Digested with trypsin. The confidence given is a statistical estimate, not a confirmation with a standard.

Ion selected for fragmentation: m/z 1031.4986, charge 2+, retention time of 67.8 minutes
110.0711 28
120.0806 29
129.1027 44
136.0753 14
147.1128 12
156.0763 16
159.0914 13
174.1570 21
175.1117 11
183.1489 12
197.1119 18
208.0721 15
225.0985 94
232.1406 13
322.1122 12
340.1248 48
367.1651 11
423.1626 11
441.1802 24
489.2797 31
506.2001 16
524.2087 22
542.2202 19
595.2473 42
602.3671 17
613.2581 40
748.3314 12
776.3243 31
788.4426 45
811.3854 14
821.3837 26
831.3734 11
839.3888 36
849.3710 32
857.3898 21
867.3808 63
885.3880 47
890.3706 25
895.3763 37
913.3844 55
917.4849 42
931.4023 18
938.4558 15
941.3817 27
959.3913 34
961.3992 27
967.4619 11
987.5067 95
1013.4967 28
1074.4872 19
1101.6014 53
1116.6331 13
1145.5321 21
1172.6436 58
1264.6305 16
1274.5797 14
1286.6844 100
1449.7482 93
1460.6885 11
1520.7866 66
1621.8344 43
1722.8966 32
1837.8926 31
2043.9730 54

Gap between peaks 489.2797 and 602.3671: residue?
The gap amounts to 113.0874; the matching residue is leucine or isoleucine (L/I) at residue mass 113.0841.

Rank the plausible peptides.
SHDTTAYNALAEWLGTVGR, probability 99%

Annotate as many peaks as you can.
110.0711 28 H immonium
120.0806 29 unknown
129.1027 44 unknown
136.0753 14 Y immonium
147.1128 12 unknown
156.0763 16 unknown
159.0914 13 W immonium
174.1570 21 unknown
175.1117 11 unknown
183.1489 12 unknown
197.1119 18 unknown
208.0721 15 unknown
225.0985 94 b2
232.1406 13 y2
322.1122 12 b3-18
340.1248 48 b3
367.1651 11 unknown
423.1626 11 b4-18
441.1802 24 unknown
489.2797 31 y5
506.2001 16 unknown
524.2087 22 b5-18
542.2202 19 b5
595.2473 42 b6-18
602.3671 17 y6
613.2581 40 b6
748.3314 12 a7
776.3243 31 b7
788.4426 45 y7
811.3854 14 unknown
821.3837 26 unknown
831.3734 11 unknown
839.3888 36 unknown
849.3710 32 unknown
857.3898 21 b16-18^2
867.3808 63 unknown
885.3880 47 unknown
890.3706 25 b8
895.3763 37 unknown
913.3844 55 unknown
917.4849 42 y8
931.4023 18 unknown
938.4558 15 unknown
941.3817 27 unknown
959.3913 34 unknown
961.3992 27 b9
967.4619 11 unknown
987.5067 95 unknown
1013.4967 28 unknown
1074.4872 19 b10
1101.6014 53 y10
1116.6331 13 unknown
1145.5321 21 b11
1172.6436 58 y11
1264.6305 16 unknown
1274.5797 14 b12
1286.6844 100 y12
1449.7482 93 y13
1460.6885 11 unknown
1520.7866 66 y14
1621.8344 43 y15
1722.8966 32 y16
1837.8926 31 y17
2043.9730 54 unknown

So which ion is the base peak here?
The ion observed at m/z 1286.6844 is y12. It represents the last 12 residues (NALAEWLGTVGR), charge 1+.

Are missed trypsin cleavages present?
Count: 0.

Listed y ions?
y2, y5, y6, y7, y8, y10, y11, y12, y13, y14, y15, y16 and y17.

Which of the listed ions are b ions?
b2, b3, b5, b6, b7, b8, b9, b10, b11 and b12.